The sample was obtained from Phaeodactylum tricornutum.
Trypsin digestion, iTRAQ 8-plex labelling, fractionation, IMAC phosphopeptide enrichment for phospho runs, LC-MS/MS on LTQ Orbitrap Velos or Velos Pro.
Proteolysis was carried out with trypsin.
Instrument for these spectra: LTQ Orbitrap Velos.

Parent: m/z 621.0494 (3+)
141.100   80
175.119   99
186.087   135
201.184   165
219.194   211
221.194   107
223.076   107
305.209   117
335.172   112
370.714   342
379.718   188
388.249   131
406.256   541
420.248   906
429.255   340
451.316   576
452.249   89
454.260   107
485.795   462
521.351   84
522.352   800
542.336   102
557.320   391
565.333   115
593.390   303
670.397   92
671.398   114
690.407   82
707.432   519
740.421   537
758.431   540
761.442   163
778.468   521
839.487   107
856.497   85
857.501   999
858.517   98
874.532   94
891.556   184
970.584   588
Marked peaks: 186.087 = internal AN | 305.209 = cleaved tag | 406.256 = b1 | 451.316 = y1 | 452.249 = internal PPASV | 522.352 = y2 | 565.333 = internal PPASVL | 593.390 = y3 | 671.398 = b4 | 690.407 = y4-NH3 | 707.432 = y4 | 740.421 = b5-H2O | 758.431 = b5 | 761.442 = y5-NH3 | 778.468 = y5 | 839.487 = b6-H2O | 857.501 = b6 | 874.532 = y6-NH3 | 891.556 = y6 | 970.584 = b7
Potential peptides:
- [iTRAQ8plex]-TPPASVLLANAAK[iTRAQ8plex]	99%
Modified residues: an iTRAQ 8-plex tag on the N-terminus and an iTRAQ 8-plex tag on K13
Mass error: -1.6 ppm
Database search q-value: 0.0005
Organism: Phaeodactylum tricornutum
Measured neutral mass: 1860.126 Da
Order taken from the database: P2-A4